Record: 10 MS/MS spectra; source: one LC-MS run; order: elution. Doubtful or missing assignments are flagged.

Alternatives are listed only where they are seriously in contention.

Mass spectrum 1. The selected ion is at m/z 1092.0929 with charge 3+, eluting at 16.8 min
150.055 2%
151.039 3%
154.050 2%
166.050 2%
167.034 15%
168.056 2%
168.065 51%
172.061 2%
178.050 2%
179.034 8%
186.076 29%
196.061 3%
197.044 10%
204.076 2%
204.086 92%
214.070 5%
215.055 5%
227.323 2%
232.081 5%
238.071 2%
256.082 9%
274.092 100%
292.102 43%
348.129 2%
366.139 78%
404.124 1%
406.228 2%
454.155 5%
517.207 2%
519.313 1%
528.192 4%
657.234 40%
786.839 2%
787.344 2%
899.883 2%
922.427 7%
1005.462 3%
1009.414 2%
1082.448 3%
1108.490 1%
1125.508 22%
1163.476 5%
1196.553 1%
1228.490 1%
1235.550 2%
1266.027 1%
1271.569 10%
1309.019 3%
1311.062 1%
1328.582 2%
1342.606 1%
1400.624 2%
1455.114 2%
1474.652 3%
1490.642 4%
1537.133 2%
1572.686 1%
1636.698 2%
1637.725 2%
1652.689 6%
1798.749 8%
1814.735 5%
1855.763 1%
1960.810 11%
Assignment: C[+57.0215]EN[+2350.8304]LTTGK with an M+1 precursor (0.90)
Molecular formula: C126H209N17O80S; Calculated monoisotopic mass: 3272.2529 Da; Intensity explained: 77%; Precursor neutral mass: 3273.257 Da (M+1 peak)
Assigned peaks:
150.055 2% "?"
151.039 3% "?"
154.050 2% "?"
166.050 2% "?"
167.034 15% "?"
168.056 2% "?"
168.065 51% "HexNAc-2H2O"
172.061 2% "?"
178.050 2% "?"
179.034 8% "?"
186.076 29% "HexNAc-H2O"
196.061 3% "?"
197.044 10% "?"
204.076 2% "?"
204.086 92% "HexNAc"
214.070 5% "?"
215.055 5% "?"
227.323 2% "?"
232.081 5% "?"
238.071 2% "?"
256.082 9% "?"
274.092 100% "NeuAc-H2O"
292.102 43% "NeuAc"
348.129 2% "?"
366.139 78% "HexHexNAc"
404.124 1% "b3"
406.228 2% "y4"
454.155 5% "?"
517.207 2% "b4"
519.313 1% "y5"
528.192 4% "Hex2HexNAc"
657.234 40% "HexHexNAcNeuAc"
786.839 2% "?"
787.344 2% "?"
899.883 2% "?"
922.427 7% "Y0"
1005.462 3% "?"
1009.414 2% "?"
1082.448 3% "?"
1108.490 1% "?"
1125.508 22% "Y1"
1163.476 5% "?"
1196.553 1% "?"
1228.490 1% "?"
1235.550 2% "?"
1266.027 1% "?"
1271.569 10% "Y1+Fuc"
1309.019 3% "?"
1311.062 1% "?"
1328.582 2% "Y2"
1342.606 1% "?"
1400.624 2% "?"
1455.114 2% "?"
1474.652 3% "Y2+Fuc"
1490.642 4% "Y3"
1537.133 2% "?"
1572.686 1% "?"
1636.698 2% "?"
1637.725 2% "?"
1652.689 6% "Y4"
1798.749 8% "?"
1814.735 5% "Y5"
1855.763 1% "?"
1960.810 11% "?"

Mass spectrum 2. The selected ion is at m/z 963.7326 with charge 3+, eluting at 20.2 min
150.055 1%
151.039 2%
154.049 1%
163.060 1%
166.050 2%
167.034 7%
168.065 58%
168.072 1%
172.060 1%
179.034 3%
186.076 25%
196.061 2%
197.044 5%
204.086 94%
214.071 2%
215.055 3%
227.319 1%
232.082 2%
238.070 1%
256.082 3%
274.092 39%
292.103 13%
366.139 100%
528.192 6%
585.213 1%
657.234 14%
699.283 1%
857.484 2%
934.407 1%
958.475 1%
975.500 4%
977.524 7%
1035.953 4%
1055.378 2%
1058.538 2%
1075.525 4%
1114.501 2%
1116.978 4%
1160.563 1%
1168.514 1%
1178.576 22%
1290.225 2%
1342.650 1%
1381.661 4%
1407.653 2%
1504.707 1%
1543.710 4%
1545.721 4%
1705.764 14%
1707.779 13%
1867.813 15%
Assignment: unidentified
Precursor neutral mass: 2888.176 Da

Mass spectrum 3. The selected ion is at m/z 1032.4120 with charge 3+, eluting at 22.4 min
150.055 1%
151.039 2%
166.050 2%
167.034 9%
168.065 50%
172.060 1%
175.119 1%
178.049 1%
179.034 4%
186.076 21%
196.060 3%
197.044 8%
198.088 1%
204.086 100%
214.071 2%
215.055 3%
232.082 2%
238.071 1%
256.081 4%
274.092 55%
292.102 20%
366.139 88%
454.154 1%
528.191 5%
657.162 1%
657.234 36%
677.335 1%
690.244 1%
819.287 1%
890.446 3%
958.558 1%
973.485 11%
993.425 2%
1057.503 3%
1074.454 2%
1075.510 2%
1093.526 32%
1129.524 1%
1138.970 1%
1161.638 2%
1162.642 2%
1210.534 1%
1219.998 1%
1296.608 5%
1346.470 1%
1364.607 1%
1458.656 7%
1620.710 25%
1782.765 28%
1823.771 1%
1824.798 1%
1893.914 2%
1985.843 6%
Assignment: N[+2204.7724]VSWATGR (0.90)
Molecular formula: C122H195N19O73; Calculated monoisotopic mass: 3094.2131 Da; Intensity explained: 84%; Precursor neutral mass: 3094.214 Da
Assigned peaks:
150.055 1% "?"
151.039 2% "?"
166.050 2% "?"
167.034 9% "?"
168.065 50% "HexNAc-2H2O"
172.060 1% "?"
175.119 1% "y1"
178.049 1% "?"
179.034 4% "?"
186.076 21% "HexNAc-H2O"
196.060 3% "?"
197.044 8% "?"
198.088 1% "?"
204.086 100% "HexNAc"
214.071 2% "?"
215.055 3% "?"
232.082 2% "?"
238.071 1% "?"
256.081 4% "?"
274.092 55% "NeuAc-H2O"
292.102 20% "NeuAc"
366.139 88% "HexHexNAc"
454.154 1% "?"
528.191 5% "Hex2HexNAc"
657.162 1% "?"
657.234 36% "HexHexNAcNeuAc"
677.335 1% "y6"
690.244 1% "?"
819.287 1% "?"
890.446 3% "Y0"
958.558 1% "?"
973.485 11% "?"
993.425 2% "?"
1057.503 3% "?"
1074.454 2% "?"
1075.510 2% "?"
1093.526 32% "Y1"
1129.524 1% "?"
1138.970 1% "?"
1161.638 2% "?"
1162.642 2% "?"
1210.534 1% "?"
1219.998 1% "?"
1296.608 5% "Y2"
1346.470 1% "?"
1364.607 1% "?"
1458.656 7% "Y3"
1620.710 25% "Y4"
1782.765 28% "Y5"
1823.771 1% "?"
1824.798 1% "?"
1893.914 2% "?"
1985.843 6% "?"

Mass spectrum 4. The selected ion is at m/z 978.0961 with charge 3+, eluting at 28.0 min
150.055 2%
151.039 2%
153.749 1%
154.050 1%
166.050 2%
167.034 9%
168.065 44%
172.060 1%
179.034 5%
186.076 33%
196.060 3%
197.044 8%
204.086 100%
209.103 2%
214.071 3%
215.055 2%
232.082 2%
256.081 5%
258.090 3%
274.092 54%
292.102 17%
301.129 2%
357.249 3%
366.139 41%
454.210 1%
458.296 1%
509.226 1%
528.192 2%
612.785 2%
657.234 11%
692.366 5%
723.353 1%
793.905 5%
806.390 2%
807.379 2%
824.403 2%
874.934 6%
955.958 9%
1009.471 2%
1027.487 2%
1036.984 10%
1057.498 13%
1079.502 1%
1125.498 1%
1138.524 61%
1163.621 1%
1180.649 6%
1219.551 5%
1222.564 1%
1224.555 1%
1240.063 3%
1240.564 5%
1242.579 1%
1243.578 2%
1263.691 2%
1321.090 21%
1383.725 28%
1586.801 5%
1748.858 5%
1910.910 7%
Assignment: HAN[+1751.6242]WTLTPLK (0.90)
Molecular formula: C122H194N20O62; Calculated monoisotopic mass: 2931.2642 Da; Intensity explained: 70%; Precursor neutral mass: 2931.266 Da
Assigned peaks:
150.055 2% "?"
151.039 2% "?"
153.749 1% "?"
154.050 1% "?"
166.050 2% "?"
167.034 9% "?"
168.065 44% "HexNAc-2H2O"
172.060 1% "?"
179.034 5% "?"
186.076 33% "HexNAc-H2O"
196.060 3% "?"
197.044 8% "?"
204.086 100% "HexNAc"
209.103 2% "b2"
214.071 3% "?"
215.055 2% "?"
232.082 2% "?"
256.081 5% "?"
258.090 3% "?"
274.092 54% "NeuAc-H2O"
292.102 17% "NeuAc"
301.129 2% "int. NW"
357.249 3% "y3"
366.139 41% "HexHexNAc"
454.210 1% "?"
458.296 1% "y4"
509.226 1% "b4"
528.192 2% "Hex2HexNAc"
612.785 2% "?"
657.234 11% "HexHexNAcNeuAc"
692.366 5% "Y1++"
723.353 1% "b6"
793.905 5% "Y2++"
806.390 2% "b7-H2O"
807.379 2% "b7-NH3"
824.403 2% "b7"
874.934 6% "Y3++"
955.958 9% "Y4++"
1009.471 2% "?"
1027.487 2% "?"
1036.984 10% "Y5++"
1057.498 13% "?"
1079.502 1% "?"
1125.498 1% "?"
1138.524 61% "?"
1163.621 1% "?"
1180.649 6% "Y0"
1219.551 5% "?"
1222.564 1% "?"
1224.555 1% "?"
1240.063 3% "?"
1240.564 5% "?"
1242.579 1% "?"
1243.578 2% "?"
1263.691 2% "?"
1321.090 21% "?"
1383.725 28% "Y1"
1586.801 5% "Y2"
1748.858 5% "Y3"
1910.910 7% "Y4"

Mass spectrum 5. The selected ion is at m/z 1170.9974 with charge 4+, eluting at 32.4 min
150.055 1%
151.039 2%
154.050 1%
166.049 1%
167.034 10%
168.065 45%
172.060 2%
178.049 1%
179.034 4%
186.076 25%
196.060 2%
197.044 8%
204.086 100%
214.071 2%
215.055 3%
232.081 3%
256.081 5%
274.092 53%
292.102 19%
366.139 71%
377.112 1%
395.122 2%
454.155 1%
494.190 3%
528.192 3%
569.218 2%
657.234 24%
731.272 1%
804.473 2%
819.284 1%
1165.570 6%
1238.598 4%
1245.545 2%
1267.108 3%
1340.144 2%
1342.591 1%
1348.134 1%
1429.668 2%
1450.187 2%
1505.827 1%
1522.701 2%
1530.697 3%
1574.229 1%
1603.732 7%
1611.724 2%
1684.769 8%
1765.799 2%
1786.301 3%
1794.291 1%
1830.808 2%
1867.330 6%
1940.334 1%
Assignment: not identified
Precursor neutral mass: 4679.960 Da

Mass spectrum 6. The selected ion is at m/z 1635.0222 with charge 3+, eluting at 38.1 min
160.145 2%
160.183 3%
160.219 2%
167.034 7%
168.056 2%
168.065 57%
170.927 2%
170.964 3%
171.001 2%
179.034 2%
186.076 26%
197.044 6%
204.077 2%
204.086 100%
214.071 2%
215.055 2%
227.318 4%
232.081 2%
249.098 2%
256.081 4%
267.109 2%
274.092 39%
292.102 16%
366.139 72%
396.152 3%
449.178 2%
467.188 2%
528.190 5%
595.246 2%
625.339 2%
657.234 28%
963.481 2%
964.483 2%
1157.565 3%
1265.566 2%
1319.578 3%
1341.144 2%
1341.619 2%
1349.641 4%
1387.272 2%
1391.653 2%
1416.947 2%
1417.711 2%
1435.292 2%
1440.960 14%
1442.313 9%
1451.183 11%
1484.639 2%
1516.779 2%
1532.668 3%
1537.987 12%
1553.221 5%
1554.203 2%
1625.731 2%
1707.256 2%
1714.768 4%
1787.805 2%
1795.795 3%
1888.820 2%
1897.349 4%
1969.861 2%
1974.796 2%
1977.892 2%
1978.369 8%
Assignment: EHEAQSN[+2204.7724]ASLDVFLGHTNVEELMK (0.90)
Molecular formula: C199H316N38O102S; Calculated monoisotopic mass: 4902.0429 Da; Intensity explained: 74%; Precursor neutral mass: 4902.045 Da
Assigned peaks:
160.145 2% "?"
160.183 3% "?"
160.219 2% "?"
167.034 7% "?"
168.056 2% "?"
168.065 57% "HexNAc-2H2O"
170.927 2% "?"
170.964 3% "?"
171.001 2% "?"
179.034 2% "?"
186.076 26% "HexNAc-H2O"
197.044 6% "?"
204.077 2% "?"
204.086 100% "HexNAc"
214.071 2% "?"
215.055 2% "?"
227.318 4% "?"
232.081 2% "?"
249.098 2% "b2-H2O"
256.081 4% "?"
267.109 2% "b2"
274.092 39% "NeuAc-H2O"
292.102 16% "NeuAc"
366.139 72% "HexHexNAc"
396.152 3% "b3"
449.178 2% "b4-H2O"
467.188 2% "b4"
528.190 5% "Hex2HexNAc"
595.246 2% "b5"
625.339 2% "?"
657.234 28% "HexHexNAcNeuAc"
963.481 2% "y8"
964.483 2% "y8 M+1"
1157.565 3% "y10"
1265.566 2% "?"
1319.578 3% "?"
1341.144 2% "?"
1341.619 2% "?"
1349.641 4% "Y0++"
1387.272 2% "?"
1391.653 2% "?"
1416.947 2% "?"
1417.711 2% "y12"
1435.292 2% "?"
1440.960 14% "?"
1442.313 9% "?"
1451.183 11% "Y1++"
1484.639 2% "?"
1516.779 2% "y13"
1532.668 3% "?"
1537.987 12% "?"
1553.221 5% "?"
1554.203 2% "?"
1625.731 2% "?"
1707.256 2% "?"
1714.768 4% "Y4++"
1787.805 2% "?"
1795.795 3% "Y5++"
1888.820 2% "?"
1897.349 4% "?"
1969.861 2% "?"
1974.796 2% "?"
1977.892 2% "?"
1978.369 8% "?"

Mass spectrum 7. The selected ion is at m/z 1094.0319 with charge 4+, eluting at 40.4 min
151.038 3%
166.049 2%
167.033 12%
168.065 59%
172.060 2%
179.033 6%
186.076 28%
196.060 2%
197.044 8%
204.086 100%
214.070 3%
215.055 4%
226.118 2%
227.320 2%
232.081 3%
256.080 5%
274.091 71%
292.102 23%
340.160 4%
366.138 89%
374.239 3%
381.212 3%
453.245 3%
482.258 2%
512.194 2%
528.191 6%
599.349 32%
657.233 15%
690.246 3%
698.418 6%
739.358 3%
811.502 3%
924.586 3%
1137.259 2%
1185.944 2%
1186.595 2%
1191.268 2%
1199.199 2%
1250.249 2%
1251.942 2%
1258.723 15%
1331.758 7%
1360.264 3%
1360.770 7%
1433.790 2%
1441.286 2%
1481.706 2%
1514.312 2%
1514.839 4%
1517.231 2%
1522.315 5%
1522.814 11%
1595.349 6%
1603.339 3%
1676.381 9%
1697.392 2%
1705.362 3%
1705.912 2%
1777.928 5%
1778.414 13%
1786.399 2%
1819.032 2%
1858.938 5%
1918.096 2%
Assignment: VGQLQLSHN[+2059.7349]LSLVILVPQNLK (0.90)
Molecular formula: C184H310N34O86; Calculated monoisotopic mass: 4372.0929 Da; Intensity explained: 79%; Precursor neutral mass: 4372.098 Da
Assigned peaks:
151.038 3% "?"
166.049 2% "?"
167.033 12% "?"
168.065 59% "HexNAc-2H2O"
172.060 2% "?"
179.033 6% "?"
186.076 28% "HexNAc-H2O"
196.060 2% "?"
197.044 8% "?"
204.086 100% "HexNAc"
214.070 3% "?"
215.055 4% "?"
226.118 2% "int. PQ"
227.320 2% "?"
232.081 3% "?"
256.080 5% "?"
274.091 71% "NeuAc-H2O"
292.102 23% "NeuAc"
340.160 4% "int. PQN"
366.138 89% "HexHexNAc"
374.239 3% "y3"
381.212 3% "b4-NH3"
453.245 3% "int. PQNL"
482.258 2% "?"
512.194 2% "HexHexNAcFuc"
528.191 6% "Hex2HexNAc"
599.349 32% "y5"
657.233 15% "HexHexNAcNeuAc"
690.246 3% "?"
698.418 6% "y6"
739.358 3% "?"
811.502 3% "y7"
924.586 3% "y8"
1137.259 2% "?"
1185.944 2% "?"
1186.595 2% "?"
1191.268 2% "?"
1199.199 2% "?"
1250.249 2% "?"
1251.942 2% "?"
1258.723 15% "Y1++"
1331.758 7% "Y1+Fuc++"
1360.264 3% "Y2++"
1360.770 7% "Y2++ M+1"
1433.790 2% "?"
1441.286 2% "Y3++"
1481.706 2% "?"
1514.312 2% "?"
1514.839 4% "?"
1517.231 2% "?"
1522.315 5% "Y4++"
1522.814 11% "Y4++ M+1"
1595.349 6% "?"
1603.339 3% "Y5++"
1676.381 9% "?"
1697.392 2% "?"
1705.362 3% "?"
1705.912 2% "?"
1777.928 5% "?"
1778.414 13% "?"
1786.399 2% "?"
1819.032 2% "?"
1858.938 5% "?"
1918.096 2% "?"

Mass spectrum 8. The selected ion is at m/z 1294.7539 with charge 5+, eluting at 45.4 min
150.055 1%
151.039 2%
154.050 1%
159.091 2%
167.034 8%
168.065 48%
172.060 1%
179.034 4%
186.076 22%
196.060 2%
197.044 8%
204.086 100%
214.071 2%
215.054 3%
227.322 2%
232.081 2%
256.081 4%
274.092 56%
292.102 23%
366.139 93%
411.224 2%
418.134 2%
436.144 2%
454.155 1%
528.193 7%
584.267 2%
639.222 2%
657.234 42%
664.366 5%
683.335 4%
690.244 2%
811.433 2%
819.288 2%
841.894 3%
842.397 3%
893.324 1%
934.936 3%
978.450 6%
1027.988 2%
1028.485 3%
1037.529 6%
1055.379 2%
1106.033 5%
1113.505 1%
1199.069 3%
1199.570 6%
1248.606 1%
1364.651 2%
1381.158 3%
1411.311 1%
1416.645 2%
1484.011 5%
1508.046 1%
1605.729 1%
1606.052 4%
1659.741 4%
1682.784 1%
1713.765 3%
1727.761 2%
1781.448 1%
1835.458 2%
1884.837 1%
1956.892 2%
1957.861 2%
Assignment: GDSGGPLVC[+57.0215]MDANNVTYVWGVVSWGENC[+57.0215]GKPEFPGVYTK carrying about 2223 Da of N-glycan of unsettled composition (0.90)
Precursor neutral mass: 6468.733 Da
Assigned peaks:
150.055 1% "?"
151.039 2% "?"
154.050 1% "?"
159.091 2% "imm. W"
167.034 8% "?"
168.065 48% "HexNAc-2H2O"
172.060 1% "?"
179.034 4% "?"
186.076 22% "HexNAc-H2O"
196.060 2% "?"
197.044 8% "?"
204.086 100% "HexNAc"
214.071 2% "?"
215.054 3% "?"
227.322 2% "?"
232.081 2% "?"
256.081 4% "?"
274.092 56% "?"
292.102 23% "?"
366.139 93% "HexHexNAc"
411.224 2% "y3"
418.134 2% "?"
436.144 2% "?"
454.155 1% "?"
528.193 7% "Hex2HexNAc"
584.267 2% "b7"
639.222 2% "?"
657.234 42% "?"
664.366 5% "y6"
683.335 4% "b8"
690.244 2% "?"
811.433 2% "y7"
819.288 2% "?"
841.894 3% "y15++"
842.397 3% "y15++ M+1"
893.324 1% "?"
934.936 3% "y16++"
978.450 6% "y17++"
1027.988 2% "y18++"
1028.485 3% "y18++ M+1"
1037.529 6% "y9"
1055.379 2% "?"
1106.033 5% "y20++"
1113.505 1% "?"
1199.069 3% "y21++"
1199.570 6% "y21++ M+1"
1248.606 1% "y22++"
1364.651 2% "?"
1381.158 3% "?"
1411.311 1% "?"
1416.645 2% "?"
1484.011 5% "Y1+++"
1508.046 1% "?"
1605.729 1% "?"
1606.052 4% "?"
1659.741 4% "Y4+++"
1682.784 1% "y15"
1713.765 3% "Y5+++"
1727.761 2% "?"
1781.448 1% "?"
1835.458 2% "?"
1884.837 1% "?"
1956.892 2% "?"
1957.861 2% "?"

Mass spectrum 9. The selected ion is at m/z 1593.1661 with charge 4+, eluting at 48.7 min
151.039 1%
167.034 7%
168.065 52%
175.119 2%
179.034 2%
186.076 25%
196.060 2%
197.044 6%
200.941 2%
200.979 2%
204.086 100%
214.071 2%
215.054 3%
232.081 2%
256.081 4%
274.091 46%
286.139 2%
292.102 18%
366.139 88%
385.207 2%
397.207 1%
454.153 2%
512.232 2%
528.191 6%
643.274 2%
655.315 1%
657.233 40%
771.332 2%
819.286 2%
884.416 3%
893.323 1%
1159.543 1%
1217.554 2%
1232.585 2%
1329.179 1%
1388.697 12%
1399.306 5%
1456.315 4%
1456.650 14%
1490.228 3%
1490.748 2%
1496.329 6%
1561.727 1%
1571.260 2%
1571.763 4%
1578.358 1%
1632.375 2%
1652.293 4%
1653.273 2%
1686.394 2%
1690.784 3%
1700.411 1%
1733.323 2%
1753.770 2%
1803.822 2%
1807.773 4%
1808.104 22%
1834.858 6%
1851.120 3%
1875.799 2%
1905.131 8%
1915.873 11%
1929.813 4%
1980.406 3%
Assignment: unassigned
Precursor neutral mass: 6368.635 Da

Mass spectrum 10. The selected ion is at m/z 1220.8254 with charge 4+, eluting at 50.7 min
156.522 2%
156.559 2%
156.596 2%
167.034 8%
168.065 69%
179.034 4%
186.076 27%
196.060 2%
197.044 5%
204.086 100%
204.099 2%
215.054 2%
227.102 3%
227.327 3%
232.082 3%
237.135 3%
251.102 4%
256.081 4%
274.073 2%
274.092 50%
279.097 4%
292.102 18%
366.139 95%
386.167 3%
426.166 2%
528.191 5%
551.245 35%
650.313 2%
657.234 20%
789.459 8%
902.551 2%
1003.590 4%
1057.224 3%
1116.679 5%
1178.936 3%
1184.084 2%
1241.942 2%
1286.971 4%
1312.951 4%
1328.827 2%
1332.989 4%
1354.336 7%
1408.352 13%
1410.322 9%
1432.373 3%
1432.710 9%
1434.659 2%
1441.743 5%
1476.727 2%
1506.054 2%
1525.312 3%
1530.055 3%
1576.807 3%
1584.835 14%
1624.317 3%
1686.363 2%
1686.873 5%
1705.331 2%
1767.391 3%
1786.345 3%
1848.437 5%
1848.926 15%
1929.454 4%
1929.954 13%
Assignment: VHN[+1913.6770]GSEILFSYFQDLVITLPFELRK with an M+1 precursor (0.90)
Molecular formula: C213H332N38O91; Calculated monoisotopic mass: 4878.2520 Da; Intensity explained: 72%; Precursor neutral mass: 4879.272 Da (M+1 peak)
Assigned peaks:
156.522 2% "?"
156.559 2% "?"
156.596 2% "?"
167.034 8% "?"
168.065 69% "HexNAc-2H2O"
179.034 4% "?"
186.076 27% "HexNAc-H2O"
196.060 2% "?"
197.044 5% "?"
204.086 100% "HexNAc"
204.099 2% "?"
215.054 2% "?"
227.102 3% "?"
227.327 3% "?"
232.082 3% "?"
237.135 3% "b2"
251.102 4% "int. SY"
256.081 4% "?"
274.073 2% "?"
274.092 50% "NeuAc-H2O"
279.097 4% "?"
292.102 18% "NeuAc"
366.139 95% "HexHexNAc"
386.167 3% "?"
426.166 2% "?"
528.191 5% "Hex2HexNAc"
551.245 35% "?"
650.313 2% "?"
657.234 20% "HexHexNAcNeuAc"
789.459 8% "y6"
902.551 2% "y7"
1003.590 4% "y8"
1057.224 3% "?"
1116.679 5% "y9"
1178.936 3% "?"
1184.084 2% "?"
1241.942 2% "?"
1286.971 4% "?"
1312.951 4% "?"
1328.827 2% "y11"
1332.989 4% "?"
1354.336 7% "?"
1408.352 13% "?"
1410.322 9% "?"
1432.373 3% "?"
1432.710 9% "?"
1434.659 2% "?"
1441.743 5% "?"
1476.727 2% "?"
1506.054 2% "?"
1525.312 3% "?"
1530.055 3% "?"
1576.807 3% "?"
1584.835 14% "Y1++"
1624.317 3% "?"
1686.363 2% "Y2++"
1686.873 5% "Y2++ M+1"
1705.331 2% "?"
1767.391 3% "Y3++"
1786.345 3% "?"
1848.437 5% "Y4++"
1848.926 15% "Y4++ M+1"
1929.454 4% "Y5++"
1929.954 13% "Y5++ M+1"

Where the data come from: Sample conditions: material: plasma. Cleavage enzyme: trypsin. Fragmentation used: HCD.